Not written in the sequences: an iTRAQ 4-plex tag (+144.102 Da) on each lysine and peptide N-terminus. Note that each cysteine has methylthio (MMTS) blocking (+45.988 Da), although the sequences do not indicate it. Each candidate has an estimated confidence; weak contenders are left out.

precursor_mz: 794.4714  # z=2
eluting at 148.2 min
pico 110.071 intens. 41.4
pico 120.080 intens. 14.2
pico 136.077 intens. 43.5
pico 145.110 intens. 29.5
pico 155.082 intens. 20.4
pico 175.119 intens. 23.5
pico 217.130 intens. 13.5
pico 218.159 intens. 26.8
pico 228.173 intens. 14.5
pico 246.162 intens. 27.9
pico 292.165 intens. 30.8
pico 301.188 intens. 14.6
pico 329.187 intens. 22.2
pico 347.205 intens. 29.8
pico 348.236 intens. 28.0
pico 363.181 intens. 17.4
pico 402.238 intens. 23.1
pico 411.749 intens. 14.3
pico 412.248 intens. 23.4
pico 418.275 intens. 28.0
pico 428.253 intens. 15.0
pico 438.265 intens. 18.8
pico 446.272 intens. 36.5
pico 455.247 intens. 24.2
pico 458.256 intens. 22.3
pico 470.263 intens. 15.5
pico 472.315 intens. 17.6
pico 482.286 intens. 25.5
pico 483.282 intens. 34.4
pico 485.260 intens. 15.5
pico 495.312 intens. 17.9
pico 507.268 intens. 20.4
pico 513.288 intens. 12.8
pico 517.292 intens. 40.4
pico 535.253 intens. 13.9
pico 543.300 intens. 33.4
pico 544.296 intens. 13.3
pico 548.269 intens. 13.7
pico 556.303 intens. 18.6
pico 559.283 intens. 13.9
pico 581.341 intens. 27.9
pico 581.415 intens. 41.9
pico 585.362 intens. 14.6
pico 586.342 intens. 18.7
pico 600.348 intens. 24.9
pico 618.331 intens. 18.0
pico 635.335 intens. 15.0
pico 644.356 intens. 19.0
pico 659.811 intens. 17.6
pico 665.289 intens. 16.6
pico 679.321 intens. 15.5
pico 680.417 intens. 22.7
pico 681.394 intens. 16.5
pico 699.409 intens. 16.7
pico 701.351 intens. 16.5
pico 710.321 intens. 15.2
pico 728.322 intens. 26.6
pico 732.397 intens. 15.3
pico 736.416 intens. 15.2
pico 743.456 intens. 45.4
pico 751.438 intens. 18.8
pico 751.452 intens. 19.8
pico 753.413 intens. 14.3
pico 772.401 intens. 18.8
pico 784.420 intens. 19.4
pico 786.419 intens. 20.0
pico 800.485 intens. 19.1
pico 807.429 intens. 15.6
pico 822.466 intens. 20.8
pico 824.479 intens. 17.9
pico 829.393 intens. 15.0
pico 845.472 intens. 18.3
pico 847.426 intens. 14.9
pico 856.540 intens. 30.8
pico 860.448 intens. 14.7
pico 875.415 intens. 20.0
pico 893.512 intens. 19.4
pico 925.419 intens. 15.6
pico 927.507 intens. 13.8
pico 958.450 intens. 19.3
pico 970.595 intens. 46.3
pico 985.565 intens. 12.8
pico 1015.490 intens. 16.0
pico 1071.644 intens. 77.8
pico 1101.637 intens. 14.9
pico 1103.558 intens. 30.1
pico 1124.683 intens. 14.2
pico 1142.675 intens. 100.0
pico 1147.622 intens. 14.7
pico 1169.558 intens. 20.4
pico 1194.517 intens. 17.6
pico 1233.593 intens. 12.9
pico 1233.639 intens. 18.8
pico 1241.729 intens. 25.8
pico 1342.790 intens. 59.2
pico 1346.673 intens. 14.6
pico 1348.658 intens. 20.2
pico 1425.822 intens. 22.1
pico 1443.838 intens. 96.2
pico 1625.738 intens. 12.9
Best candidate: TTVATNLASLLALR
Confidence: 99%
Precursor error: -12.3 ppm
Share of listed intensity explained: 26%
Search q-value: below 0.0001
Precursor neutral mass: 1586.928 Da
Order taken from the database: A8-L10, L11-L13
What each peak is: 1142.675 y11, 1071.644 y10, 1342.790 y13, 970.595 y9, 446.272 b3, 856.540 y8, 347.205 b2, 418.275 a3, 218.159 a1, 1241.729 y12, 600.348 b5-18, 175.119 y1, 329.187 b2-18, 845.472 b7, 472.315 y4, 732.397 b6, 428.253 b3-18, 1124.683 y11-18

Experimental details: The sample derives from Acidithiobacillus ferrooxidans ATCC 53993. Sample conditions: strain: ATCC 53993; material: cells; itraq mix: control (114), adapted to 100 mM CdSO4 (115), 60 min shock in 75 mM CdSO4 (116). Enzyme: trypsin. The mass spectrometer used for acquisition was TripleTOF 5600.